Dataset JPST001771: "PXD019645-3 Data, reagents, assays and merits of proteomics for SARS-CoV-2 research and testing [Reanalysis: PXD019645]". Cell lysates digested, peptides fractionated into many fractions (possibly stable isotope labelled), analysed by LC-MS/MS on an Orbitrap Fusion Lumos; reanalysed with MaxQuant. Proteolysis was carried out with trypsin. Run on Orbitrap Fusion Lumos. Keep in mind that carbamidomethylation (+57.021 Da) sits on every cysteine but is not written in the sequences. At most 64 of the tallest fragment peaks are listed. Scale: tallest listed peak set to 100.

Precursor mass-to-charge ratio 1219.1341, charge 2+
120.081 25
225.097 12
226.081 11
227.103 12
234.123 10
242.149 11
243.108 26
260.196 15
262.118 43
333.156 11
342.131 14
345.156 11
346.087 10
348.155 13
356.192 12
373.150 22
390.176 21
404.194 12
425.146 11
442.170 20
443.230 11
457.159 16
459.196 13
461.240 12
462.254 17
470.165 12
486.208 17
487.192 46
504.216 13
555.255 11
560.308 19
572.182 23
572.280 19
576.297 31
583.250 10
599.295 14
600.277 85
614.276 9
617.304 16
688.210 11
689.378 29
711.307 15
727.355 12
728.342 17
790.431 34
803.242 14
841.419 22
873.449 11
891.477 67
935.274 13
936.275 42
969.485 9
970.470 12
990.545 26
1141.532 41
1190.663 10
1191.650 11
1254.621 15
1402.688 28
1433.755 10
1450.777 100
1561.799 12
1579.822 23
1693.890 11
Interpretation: QNFNLQLEPYSLVTTLNSDLK, 0.99
Modifications: none
Theoretical neutral mass: 2436.2537 Da
Share of listed intensity explained: 68%
Cleavages seen: 14 of 20
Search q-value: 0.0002
Residues the ladder does not order: Q1-N2, Q6-L7, P9-Y10, S11-L12, S18-D19, L20-K21
Labelled peaks:
260.196: y2 +LK
462.254: y4 +SD
576.297: y5 +N
689.378: y6 +L
790.431: y7 +T
891.477: y8 +T
990.545: y9 +V
1190.663: y11 +SL
1450.777: y13 +PY
1579.822: y14 +E
243.108: b2 +QN
390.176: b3 +F
504.216: b4 +N
617.304: b5 +L
1433.755: y13-NH3
1561.799: y14-H2O
225.097: b2-H2O
226.081: b2-NH3
373.150: b3-NH3
486.208: b4-H2O
487.192: b4-NH3
599.295: b5-H2O
600.277: b5-NH3
727.355: b6-H2O
728.342: b6-NH3
841.419: b7-NH3
969.485: b8-H2O
970.470: b8-NH3
227.103: internal-EP
234.123: internal-NF-CO
242.149: internal-LQ
262.118: internal-NF
348.155: internal-PYS
356.192: internal-NLQ
461.240: internal-PYSL
560.308: internal-PYSLV
120.081: immonium F